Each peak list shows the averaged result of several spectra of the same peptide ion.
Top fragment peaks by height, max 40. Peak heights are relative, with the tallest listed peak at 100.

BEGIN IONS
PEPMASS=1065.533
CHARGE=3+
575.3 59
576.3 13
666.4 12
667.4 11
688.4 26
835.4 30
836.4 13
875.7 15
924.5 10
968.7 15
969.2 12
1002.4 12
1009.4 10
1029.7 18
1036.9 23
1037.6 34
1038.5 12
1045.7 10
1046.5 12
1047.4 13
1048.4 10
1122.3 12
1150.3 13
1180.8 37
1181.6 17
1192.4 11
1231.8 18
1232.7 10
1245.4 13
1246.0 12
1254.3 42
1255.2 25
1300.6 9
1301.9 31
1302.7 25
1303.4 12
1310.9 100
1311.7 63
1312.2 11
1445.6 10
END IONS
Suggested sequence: LDYLDLYLIHWPQGFQSGNVFLPTDDK
ID confidence: confident
Next best: none
Elemental formula: C151H216N34O43; Intensity explained: 57%
Labelled peaks: 575.3 (y5), 576.3 (y5 isotope), 688.4 (y6), 835.4 (y7), 836.4 (y7 isotope), 875.7 (y16++), 968.7 (y17++), 1002.4 (b16++), 1009.4 (b8), 1045.7 (b17++), 1150.3 (y20++), 1180.8 (b20++), 1192.4 (y11), 1231.8 (y21++), 1245.4 (b21-H2O++), 1254.3 (b21++), 1301.9 (b22-H2O++), 1310.9 (b22++), 1445.6 (b11)

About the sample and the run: The sample was taken from Rattus norvegicus. The data were collected using CID fragmentation. Fragment tolerance: 0.5 m/z.